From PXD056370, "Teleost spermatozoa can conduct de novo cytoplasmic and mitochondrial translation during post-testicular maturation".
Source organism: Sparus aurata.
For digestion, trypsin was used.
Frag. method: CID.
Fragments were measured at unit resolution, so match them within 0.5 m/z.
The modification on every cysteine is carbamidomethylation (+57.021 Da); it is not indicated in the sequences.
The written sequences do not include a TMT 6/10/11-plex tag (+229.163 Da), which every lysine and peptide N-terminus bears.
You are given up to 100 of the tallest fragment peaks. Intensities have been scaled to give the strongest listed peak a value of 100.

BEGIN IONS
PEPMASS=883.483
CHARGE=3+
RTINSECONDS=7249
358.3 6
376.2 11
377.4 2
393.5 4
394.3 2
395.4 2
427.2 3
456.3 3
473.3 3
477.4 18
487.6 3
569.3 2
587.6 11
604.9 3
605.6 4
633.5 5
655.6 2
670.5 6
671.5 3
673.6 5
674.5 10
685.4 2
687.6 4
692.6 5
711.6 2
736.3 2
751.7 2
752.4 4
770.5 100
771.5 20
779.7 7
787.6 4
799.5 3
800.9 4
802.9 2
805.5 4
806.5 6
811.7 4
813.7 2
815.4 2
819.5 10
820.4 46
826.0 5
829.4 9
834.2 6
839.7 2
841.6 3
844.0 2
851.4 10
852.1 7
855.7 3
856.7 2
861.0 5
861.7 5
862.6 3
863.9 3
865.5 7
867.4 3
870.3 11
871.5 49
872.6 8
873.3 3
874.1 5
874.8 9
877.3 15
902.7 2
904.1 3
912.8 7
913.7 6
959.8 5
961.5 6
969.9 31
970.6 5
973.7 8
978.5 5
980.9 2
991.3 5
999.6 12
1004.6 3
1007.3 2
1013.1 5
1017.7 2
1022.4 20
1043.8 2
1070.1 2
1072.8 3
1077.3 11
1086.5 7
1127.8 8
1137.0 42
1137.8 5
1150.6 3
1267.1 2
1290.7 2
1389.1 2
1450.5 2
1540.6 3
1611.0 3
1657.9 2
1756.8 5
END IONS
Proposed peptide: LIVDESINEDNSVVSLSQTK
Certainty: 99%
Other contenders: none in contention
Mods: only the fixed ones | Elemental formula: C108[13C]8H196N26[15N]2O41 | Monoisotopic mass: 2647.4322 Da | Intensity explained: 31% | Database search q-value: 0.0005 | Order not fixed by the main ion series: L1-I2, V3-E5, S6-I7, N8-V13, L16-S17
What each peak is: b13-H2O(2+) = 820.4, b19(2+) = 1137.0, b16-H2O(2+) = 969.9, b17(2+) = 1022.4, y2 = 477.4, b7 = 999.6, y1 = 376.2, y4-H2O = 674.5, b13(2+) = 829.4, y7-H2O = 973.7, y1-H2O = 358.3, b14 = 1756.8, y5-H2O = 787.6, y5 = 805.5, b2 = 456.3, b5 = 799.5, y1 13C = 377.4, b13 = 1657.9